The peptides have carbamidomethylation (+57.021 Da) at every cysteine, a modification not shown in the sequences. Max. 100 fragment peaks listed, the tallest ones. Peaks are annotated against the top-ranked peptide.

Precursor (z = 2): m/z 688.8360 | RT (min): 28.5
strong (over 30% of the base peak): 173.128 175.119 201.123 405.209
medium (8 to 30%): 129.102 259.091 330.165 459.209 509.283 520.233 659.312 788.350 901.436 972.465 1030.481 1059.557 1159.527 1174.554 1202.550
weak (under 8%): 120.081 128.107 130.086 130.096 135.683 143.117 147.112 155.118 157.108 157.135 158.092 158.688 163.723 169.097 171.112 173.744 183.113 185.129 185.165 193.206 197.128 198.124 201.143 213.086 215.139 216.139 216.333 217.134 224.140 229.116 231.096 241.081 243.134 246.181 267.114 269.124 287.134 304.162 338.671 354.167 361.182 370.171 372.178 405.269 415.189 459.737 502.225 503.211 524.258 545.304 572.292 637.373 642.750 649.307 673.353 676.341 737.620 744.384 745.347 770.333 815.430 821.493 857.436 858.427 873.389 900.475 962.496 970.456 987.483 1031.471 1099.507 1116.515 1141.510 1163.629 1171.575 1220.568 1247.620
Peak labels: 175.12 (y1), 304.16 (y2), 405.21 (y3), 520.23 (y4), 676.34 (y5), 338.67 (y5^2+), 459.74 (y7^2+), 524.26 (y8^2+), 201.12 (b2), 330.17 (b3), 459.21 (b4), 572.29 (b5), 857.44 (b7), 972.47 (b8), 1202.55 (b10), 157.11 (y1-H2O), 158.09 (y1-NH3), 287.13 (y2-NH3), 502.23 (y4-H2O), 503.21 (y4-NH3), 659.31 (y5-NH3), 788.35 (y6-NH3), 901.44 (y7-NH3), 1030.48 (y8-NH3), 1159.53 (y9-NH3), 183.11 (b2-H2O), 173.13 (a2), 1174.55 (a10), 213.09 (internal-TE-H2O), 215.14 (internal-IE-CO), 231.10 (internal-TE), 241.08 (internal-EE-H2O), 243.13 (internal-IE), 259.09 (internal-EE), 354.17 (internal-IEE-H2O), 372.18 (internal-IEE)
Ranked matches:
1. SIEEIERDTER: confident
PTMs: none; Molecular formula: C55H93N17O24; Calculated monoisotopic mass: 1375.6579 Da; Error: -0.4 ppm; Share of listed intensity explained: 68%; Bond coverage: 9 of 10; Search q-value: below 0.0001; From protein: ATP-dependent Clp protease proteolytic subunit (clpP, B4EU53); Taxon: Proteus mirabilis; Stretches of unproven order: S1-I2

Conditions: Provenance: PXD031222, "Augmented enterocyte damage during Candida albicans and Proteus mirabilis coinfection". The study's record names Candida albicans and Proteus mirabilis HI4320. Proteins were digested with trypsin. The experiment used Q Exactive HF as its mass spectrometer.